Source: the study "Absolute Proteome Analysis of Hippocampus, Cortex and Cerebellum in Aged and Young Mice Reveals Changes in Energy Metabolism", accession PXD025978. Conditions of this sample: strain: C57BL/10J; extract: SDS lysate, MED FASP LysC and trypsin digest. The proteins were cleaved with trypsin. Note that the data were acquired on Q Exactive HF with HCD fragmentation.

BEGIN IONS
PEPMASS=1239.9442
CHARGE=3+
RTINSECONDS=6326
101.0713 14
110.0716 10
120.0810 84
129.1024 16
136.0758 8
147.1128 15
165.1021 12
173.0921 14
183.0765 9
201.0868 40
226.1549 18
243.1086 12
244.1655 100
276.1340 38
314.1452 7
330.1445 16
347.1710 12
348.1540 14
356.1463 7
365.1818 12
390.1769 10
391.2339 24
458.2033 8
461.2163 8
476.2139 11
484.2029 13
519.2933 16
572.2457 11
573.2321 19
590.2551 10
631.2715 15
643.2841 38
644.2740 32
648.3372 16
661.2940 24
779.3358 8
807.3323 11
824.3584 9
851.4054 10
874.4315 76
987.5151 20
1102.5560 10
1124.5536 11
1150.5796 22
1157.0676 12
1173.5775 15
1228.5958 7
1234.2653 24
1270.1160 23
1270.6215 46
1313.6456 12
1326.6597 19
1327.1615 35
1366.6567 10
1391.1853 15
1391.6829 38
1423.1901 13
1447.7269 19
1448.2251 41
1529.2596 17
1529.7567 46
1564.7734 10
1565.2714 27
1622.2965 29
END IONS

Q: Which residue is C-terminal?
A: Lysine, i.e. K.

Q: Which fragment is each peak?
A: 101.0713 (immonium Q), 110.0716 (immonium H), 120.0810 (immonium F), 129.1024 (y1-H2O), 136.0758 (immonium Y), 147.1128 (y1), 173.0921 (a2), 183.0765 (b2-H2O), 201.0868 (b2), 226.1549 (y2-H2O), 243.1086 (int(QN)), 244.1655 (y2), 276.1340 (int(FQ)), 314.1452 (int(QNA)), 330.1445 (b3-H2O), 347.1710 (int(AFQ)), 348.1540 (b3), 356.1463 (int(PEE)), 390.1769 (int(FQN)), 391.2339 (y3), 458.2033 (b4-H2O), 461.2163 (int(AFQN)), 476.2139 (b4), 484.2029 (int(PEEQ)), 519.2933 (y4), 572.2457 (b5-H2O), 573.2321 (b5-NH3), 590.2551 (b5), 631.2715 (int(PEEQF)), 643.2841 (b6-H2O), 644.2740 (b6-NH3), 648.3372 (y5), 661.2940 (b6), 807.3323 (b7-NH3), 824.3584 (b7), 874.4315 (y7), 987.5151 (y8), 1150.5796 (y9), 1234.2653 (parent-NH3 3+), 1270.1160 (y22 2+), 1270.6215 (y22 2+ isotope), 1313.6456 (y10), 1326.6597 (y23 2+), 1327.1615 (y23 2+ isotope), 1391.1853 (y24 2+), 1391.6829 (y24 2+ isotope), 1447.7269 (y25 2+), 1448.2251 (y25 2+ isotope), 1529.2596 (y26 2+), 1529.7567 (y26 2+ isotope), 1564.7734 (y27 2+), 1565.2714 (y27 2+ isotope)

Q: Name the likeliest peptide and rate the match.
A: EAFQNAYLELGGLGERVLGFCHYYLPEEQFPK
Confidence in the match: very strong, 99%

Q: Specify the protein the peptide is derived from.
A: Sodium/potassium-transporting ATPase subunit alpha-3 (Atp1a3, Q6PIC6), residues 526 to 557.